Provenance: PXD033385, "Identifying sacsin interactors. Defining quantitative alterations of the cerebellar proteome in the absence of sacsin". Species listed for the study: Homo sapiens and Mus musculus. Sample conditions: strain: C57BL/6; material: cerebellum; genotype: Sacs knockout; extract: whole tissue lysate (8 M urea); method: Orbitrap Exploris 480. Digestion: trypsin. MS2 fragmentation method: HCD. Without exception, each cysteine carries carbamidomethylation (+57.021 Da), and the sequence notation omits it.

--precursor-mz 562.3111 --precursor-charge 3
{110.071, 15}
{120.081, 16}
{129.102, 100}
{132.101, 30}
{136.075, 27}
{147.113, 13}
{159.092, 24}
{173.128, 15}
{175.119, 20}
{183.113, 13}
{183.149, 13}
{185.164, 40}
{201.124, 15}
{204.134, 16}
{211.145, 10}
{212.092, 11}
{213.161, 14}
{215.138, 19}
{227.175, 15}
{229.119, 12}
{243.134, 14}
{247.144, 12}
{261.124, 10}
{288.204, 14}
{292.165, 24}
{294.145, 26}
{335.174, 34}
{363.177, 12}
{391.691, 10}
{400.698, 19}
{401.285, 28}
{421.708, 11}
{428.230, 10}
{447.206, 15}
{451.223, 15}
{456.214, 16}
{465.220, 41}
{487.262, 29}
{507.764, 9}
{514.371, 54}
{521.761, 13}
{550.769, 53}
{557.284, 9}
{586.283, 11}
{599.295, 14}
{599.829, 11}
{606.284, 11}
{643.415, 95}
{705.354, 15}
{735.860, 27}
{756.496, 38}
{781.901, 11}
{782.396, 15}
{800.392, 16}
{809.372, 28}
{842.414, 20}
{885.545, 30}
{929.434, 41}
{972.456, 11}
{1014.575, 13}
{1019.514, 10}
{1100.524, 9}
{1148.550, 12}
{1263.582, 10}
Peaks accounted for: y(1) +R = 175.119; y(2) +L = 288.204; y(3) +L = 401.285; y(4) +I = 514.371; y(5) +E = 643.415; y(6) +I = 756.496; y(7) +E = 885.545; y(8) +E = 1014.575; b(4) = 487.262; b(7) +PSE = 800.392; b(7)^2 = 400.698; b(8) +E = 929.434; b(8)^2 = 465.220; b(9)^2 +I = 521.761; b(10)^2 +E = 586.283; b(7)-18^2 = 391.691; b(8)-18^2 = 456.214
Best hit: SKRDPSEEIEILLR
Chance of being right: 99%
Mods: none
Calculated mass: 1683.9155 Da
Mass error: -2.4 ppm
Bonds covered: 9 of 13
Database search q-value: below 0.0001
Precursor neutral mass: 1683.911 Da